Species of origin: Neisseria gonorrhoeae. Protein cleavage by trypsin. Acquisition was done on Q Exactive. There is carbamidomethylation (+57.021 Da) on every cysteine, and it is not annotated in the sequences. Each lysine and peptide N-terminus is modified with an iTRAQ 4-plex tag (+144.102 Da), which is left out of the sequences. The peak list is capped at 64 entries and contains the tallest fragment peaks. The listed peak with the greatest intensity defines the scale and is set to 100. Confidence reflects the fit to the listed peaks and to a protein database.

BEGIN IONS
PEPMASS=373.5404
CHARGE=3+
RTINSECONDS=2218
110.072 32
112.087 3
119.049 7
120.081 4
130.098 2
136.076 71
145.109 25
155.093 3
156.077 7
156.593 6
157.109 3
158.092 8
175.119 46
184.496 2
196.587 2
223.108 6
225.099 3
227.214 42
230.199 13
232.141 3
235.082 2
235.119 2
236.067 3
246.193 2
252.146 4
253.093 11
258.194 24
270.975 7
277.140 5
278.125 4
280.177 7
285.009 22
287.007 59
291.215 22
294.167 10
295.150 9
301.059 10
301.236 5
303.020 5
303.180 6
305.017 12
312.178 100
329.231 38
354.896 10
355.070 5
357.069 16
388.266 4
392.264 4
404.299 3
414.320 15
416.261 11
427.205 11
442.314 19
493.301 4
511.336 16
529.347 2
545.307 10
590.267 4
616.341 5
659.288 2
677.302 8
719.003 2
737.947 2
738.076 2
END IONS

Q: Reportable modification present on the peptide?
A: No modifications to list.

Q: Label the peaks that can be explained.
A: [(110.072, "immonium H"), (112.087, "immonium R-NH3"), (136.076, "immonium Y"), (145.109, "tag ion"), (156.593, "y2++"), (157.109, "y1-H2O+"), (158.092, "y1-NH3+"), (175.119, "y1+"), (225.099, "DH-CO internal"), (230.199, "a1+"), (253.093, "DH internal"), (258.194, "b1+"), (294.167, "y2-H2O+"), (295.150, "y2-NH3+"), (301.236, "a2+"), (312.178, "y2+"), (329.231, "b2+"), (414.320, "a3+"), (427.205, "y3+"), (442.314, "b3+"), (511.336, "b4-H2O+"), (529.347, "b4+"), (590.267, "y4+"), (659.288, "y5-H2O+"), (677.302, "y5+")]

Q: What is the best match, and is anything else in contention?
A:
1. LALSYDHR (secure, 99%)

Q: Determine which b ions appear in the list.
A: b1, b2, b3 and b4.

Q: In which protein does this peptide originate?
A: Dihydrolipoyllysine-residue succinyltransferase component of 2-oxoglutarate dehydrogenase complex (sucB, A0AB74EBA8), residues 358 to 365 (not unique: other genes encoding it, 2).

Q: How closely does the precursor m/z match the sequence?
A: The mass error is -0.7 ppm, as the calculated m/z is 373.5407.